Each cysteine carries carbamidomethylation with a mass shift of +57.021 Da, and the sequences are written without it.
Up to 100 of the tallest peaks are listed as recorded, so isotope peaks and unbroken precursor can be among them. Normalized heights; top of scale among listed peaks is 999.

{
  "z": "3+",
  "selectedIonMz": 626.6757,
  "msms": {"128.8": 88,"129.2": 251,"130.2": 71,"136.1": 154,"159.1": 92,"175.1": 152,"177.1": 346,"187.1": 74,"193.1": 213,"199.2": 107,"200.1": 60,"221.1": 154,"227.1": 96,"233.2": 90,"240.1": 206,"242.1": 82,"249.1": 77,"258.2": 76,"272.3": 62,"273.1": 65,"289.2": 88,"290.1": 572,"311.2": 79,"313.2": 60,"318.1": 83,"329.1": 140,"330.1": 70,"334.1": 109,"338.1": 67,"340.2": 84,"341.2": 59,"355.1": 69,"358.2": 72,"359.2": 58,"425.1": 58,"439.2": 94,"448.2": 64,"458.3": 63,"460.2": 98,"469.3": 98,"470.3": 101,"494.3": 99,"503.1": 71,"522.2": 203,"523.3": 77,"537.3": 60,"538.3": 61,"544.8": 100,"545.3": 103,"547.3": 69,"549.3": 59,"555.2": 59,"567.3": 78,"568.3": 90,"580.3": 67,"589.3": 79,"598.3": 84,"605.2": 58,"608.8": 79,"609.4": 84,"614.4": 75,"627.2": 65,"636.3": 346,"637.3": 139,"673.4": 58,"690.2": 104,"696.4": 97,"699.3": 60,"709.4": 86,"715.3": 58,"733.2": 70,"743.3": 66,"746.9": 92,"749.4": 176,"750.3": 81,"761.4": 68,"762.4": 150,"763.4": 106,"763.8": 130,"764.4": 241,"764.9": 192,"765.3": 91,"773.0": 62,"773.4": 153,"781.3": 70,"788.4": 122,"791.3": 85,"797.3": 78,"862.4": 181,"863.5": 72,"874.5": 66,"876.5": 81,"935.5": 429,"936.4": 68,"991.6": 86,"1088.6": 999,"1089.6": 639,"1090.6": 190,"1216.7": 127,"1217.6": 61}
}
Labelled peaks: 175.1 y1+ +R, 522.2 y4+ +FTV, 636.3 y5+ +N, 749.4 y6+ +I, 862.4 y7+ +L, 991.6 y8+ +E, 1088.6 y9+ +P, 545.3 y9++, 1216.7 y10+ +K, 608.8 y10++, 673.4 y11++ +E, 709.4 y12++ +A, 773.0 y13++ +Q, 221.1 b2+ +GY, 334.1 b3+ +I, 358.2 y3-NH3+, 193.1 a2+, 762.4 a7+, 136.1 Imm-Y, 523.3 y4+ isotope, 637.3 y5+ isotope, 750.3 y6+ isotope, 863.5 y7+ isotope, 1089.6 y9+ isotope, 1217.6 y10+ isotope
Hits:
  GYIQAEKPELINFTVR, 0.99
Chemical formula: C86H136N22O25 | Calculated monoisotopic mass: 1877.0047 Da | Precursor error: +0.3 ppm | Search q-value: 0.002 | Organism: Trichodesmium erythraeum | Specificity: one end was not made by the enzyme | Order not shown by the fragments: G1-Y2, F13-V15

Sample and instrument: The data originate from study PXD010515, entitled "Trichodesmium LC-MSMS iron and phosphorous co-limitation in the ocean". The analysed material came from Trichodesmium erythraeum IMS101. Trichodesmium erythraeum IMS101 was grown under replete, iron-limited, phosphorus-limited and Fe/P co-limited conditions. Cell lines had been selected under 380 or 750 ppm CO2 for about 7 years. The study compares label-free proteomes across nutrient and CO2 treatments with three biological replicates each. Recorded for this sample: strain: IMS101. The protein sample was treated with trypsin for digestion. Instrument for these spectra: Orbitrap Fusion. Fragments were measured at unit resolution, so match them within 0.5 m/z.